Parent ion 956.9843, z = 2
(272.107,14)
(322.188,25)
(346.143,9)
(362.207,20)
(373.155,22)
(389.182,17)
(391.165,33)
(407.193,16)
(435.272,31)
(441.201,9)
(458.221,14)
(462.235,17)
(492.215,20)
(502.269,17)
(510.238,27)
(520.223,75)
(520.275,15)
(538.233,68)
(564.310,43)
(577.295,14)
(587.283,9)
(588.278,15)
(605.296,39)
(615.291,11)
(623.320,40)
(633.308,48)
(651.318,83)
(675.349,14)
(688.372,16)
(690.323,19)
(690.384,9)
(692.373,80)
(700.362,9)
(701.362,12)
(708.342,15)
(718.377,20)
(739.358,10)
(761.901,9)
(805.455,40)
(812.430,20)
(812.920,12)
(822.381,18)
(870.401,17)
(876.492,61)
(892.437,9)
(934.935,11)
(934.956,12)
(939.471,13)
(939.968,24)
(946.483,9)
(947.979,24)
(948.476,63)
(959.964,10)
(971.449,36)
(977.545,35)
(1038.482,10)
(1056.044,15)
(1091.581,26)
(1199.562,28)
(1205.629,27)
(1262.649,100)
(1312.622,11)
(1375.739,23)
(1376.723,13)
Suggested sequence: unassigned
Precursor neutral mass: 1911.954 Da

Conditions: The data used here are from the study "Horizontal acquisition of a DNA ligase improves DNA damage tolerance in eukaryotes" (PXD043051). Sample species: Adineta vaga. The sample: material: whole animal soluble protein extract. enzyme=trypsin. The experiment used timsTOF Pro as its mass spectrometer.